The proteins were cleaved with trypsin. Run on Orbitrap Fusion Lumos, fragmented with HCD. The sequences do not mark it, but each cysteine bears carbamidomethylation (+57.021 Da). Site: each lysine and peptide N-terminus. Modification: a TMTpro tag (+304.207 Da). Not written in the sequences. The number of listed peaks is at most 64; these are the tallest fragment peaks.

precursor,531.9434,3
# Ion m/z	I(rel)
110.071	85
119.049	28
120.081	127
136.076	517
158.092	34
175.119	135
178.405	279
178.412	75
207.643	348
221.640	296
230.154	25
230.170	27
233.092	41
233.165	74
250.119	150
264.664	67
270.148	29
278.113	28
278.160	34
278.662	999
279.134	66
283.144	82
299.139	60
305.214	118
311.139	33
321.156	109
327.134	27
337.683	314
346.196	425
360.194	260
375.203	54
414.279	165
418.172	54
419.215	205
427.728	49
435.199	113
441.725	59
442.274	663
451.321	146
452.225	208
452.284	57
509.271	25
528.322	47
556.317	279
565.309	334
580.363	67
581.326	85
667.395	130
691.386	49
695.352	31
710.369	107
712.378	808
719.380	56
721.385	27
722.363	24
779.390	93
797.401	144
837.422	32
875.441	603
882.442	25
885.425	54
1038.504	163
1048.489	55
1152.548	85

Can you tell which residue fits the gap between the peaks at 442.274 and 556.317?
Peak-to-peak difference 114.043; matches asparagine (N), residue mass 114.043.

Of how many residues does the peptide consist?
Its length is 9 residues.

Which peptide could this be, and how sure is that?
HNYYFINYR (prob. 99%)

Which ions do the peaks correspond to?
b2 2+ = 278.662, y5 = 712.378, b1 = 442.274, y6 = 875.441, Imm-Y = 136.076, y4 = 565.309, b1 2+ = 221.640, b2 = 556.317, b3 2+ = 360.194, y3 = 452.225, a1 = 414.279, y7 = 1038.504, internal NY-CO = 250.119, y1 = 175.119, Imm-F = 120.081, whole tag = 305.214, y3-NH3 = 435.199, y2-NH3 = 321.156, Imm-H = 110.071, y8 = 1152.548, internal YF-CO = 283.144, internal YY-CO = 299.139, b4 2+ = 441.725, b3 = 719.380, internal FIN = 375.203, a3 = 691.386, a2 = 528.322, y1-NH3 = 158.092, internal YF = 311.139, y5-NH3 = 695.352, b2-NH3 2+ = 270.148, internal NY = 278.113, internal YY = 327.134, b4 = 882.442

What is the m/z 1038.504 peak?
The annotation at m/z 1038.504 is y7, which stands for the last 7 residues (YYFINYR), charge 1+.

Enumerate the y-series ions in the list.
y1, y3, y4, y5, y6, y7 and y8.

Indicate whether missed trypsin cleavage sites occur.
Zero.

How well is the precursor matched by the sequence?
With a calculated m/z of 531.9426, the error comes to +1.5 ppm.